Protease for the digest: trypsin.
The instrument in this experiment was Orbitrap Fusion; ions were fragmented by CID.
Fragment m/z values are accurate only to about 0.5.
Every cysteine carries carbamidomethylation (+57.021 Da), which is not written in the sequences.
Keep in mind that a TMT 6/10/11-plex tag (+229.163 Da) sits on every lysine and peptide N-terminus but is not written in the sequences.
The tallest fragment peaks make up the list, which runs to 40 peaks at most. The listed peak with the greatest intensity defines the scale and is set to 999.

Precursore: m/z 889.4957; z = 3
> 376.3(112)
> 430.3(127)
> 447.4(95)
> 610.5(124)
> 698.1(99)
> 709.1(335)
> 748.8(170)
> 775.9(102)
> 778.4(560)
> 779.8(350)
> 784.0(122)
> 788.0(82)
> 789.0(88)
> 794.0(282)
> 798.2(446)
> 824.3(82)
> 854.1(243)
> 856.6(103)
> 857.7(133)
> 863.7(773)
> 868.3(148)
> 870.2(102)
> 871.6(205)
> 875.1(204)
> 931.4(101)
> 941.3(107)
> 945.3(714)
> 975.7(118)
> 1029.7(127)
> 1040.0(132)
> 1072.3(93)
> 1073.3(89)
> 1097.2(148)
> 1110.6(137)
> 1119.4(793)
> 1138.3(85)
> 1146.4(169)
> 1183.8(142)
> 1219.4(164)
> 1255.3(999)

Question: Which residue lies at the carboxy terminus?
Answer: Lysine (K)

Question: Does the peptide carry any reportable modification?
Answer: Negative.

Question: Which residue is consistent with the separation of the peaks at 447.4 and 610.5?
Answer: The observed gap, 163.1, agrees with the residue mass of tyrosine (Y), 163.1.

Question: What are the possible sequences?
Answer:
1) AEPIAIRPTSETVMYPAYAK (very strong, 99%)

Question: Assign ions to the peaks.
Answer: 376.3: y1; 447.4: y2; 610.5: y3; 778.4: y5; 1119.4: y18(2+); 1183.8: y19(2+); 430.3: b2; 824.3: b6; 698.1: b11(2+); 748.8: b12(2+); 798.2: b13(2+); 863.7: b14(2+); 945.3: b15(2+); 1146.4: b19(2+); 789.0: b13-H2O(2+)

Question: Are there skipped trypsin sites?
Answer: Missed sites: 0.

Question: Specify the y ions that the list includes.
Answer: y1, y2, y3, y5, y18 and y19.

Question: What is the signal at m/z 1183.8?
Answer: The peak at m/z 1183.8 is the ion y19(2+), which here means the last 19 residues (EPIAIRPTSETVMYPAYAK), charge 2+.